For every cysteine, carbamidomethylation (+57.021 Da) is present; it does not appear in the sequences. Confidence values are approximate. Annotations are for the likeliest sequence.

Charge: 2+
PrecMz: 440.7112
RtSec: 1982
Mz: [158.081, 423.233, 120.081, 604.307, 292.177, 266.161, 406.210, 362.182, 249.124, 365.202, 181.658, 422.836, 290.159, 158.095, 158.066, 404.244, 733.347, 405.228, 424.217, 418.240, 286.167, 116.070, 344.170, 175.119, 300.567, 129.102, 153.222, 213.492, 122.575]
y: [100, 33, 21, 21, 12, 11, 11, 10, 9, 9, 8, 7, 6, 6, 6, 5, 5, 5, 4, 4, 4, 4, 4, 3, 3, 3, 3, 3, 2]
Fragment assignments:
ion	m/z
imm. F	120.081
y6	604.307
a2	249.124
y1-NH3	158.095
y7	733.347
y4	418.240
y1	175.119
Putative IDs: {"FEGESVGR": 0.98}
Share of listed intensity explained: 22%
Bond coverage: 4 of 7
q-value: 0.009
Protein's organism: Mycobacterium tuberculosis
Order not shown by the fragments: G3-E4, S5-G7

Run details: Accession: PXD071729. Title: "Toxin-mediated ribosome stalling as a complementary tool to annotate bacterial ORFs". Sample from Mycobacterium tuberculosis H37Rv. The protease here was trypsin. Mass spectrometer: Orbitrap Eclipse.